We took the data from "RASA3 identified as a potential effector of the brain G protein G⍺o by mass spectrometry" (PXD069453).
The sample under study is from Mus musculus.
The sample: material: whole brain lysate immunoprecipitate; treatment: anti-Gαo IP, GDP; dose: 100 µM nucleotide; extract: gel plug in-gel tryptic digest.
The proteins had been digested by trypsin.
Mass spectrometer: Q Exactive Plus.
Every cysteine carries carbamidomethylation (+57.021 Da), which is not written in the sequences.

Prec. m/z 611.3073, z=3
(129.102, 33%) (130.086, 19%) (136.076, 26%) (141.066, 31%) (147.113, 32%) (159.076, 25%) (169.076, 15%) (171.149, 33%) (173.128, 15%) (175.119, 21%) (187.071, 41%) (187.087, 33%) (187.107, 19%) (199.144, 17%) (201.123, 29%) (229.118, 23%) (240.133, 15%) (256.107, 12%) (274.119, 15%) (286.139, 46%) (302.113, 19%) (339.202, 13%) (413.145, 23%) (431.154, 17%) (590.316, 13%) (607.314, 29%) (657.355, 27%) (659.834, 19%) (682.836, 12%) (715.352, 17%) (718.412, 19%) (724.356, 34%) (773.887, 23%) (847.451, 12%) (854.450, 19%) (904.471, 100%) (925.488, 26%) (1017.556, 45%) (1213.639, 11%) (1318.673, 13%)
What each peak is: {"y1 +K": 147.113, "y5": 590.316, "y6 +K": 718.412, "y7 +E": 847.451, "y8 +G": 904.471, "y9 +I": 1017.556, "y11 +S(fo)W": 1318.673, "y11^2+": 659.834, "y12^2+ +E": 724.356, "y13^2+ +V": 773.887, "b2 +AD": 187.071, "b3 +V": 286.139, "y1-18": 129.102, "y1-17": 130.086, "y12-18^2+": 715.352, "a2": 159.076, "internal VV-28": 171.149, "internal SL-28": 173.128, "internal VV": 199.144, "internal SL": 201.123, "internal VE": 229.118, "internal S(fo)W-28": 274.119, "internal S(fo)W": 302.113, "internal ES(fo)W-18": 413.145, "internal ES(fo)W": 431.154}
Match: ADVVES(fo)WIGEKENSLK (good)
Elemental formula: C80H126N20O29
Precursor error: +0.1 ppm
Matched intensity: 69%
Observed mass: 1830.900 Da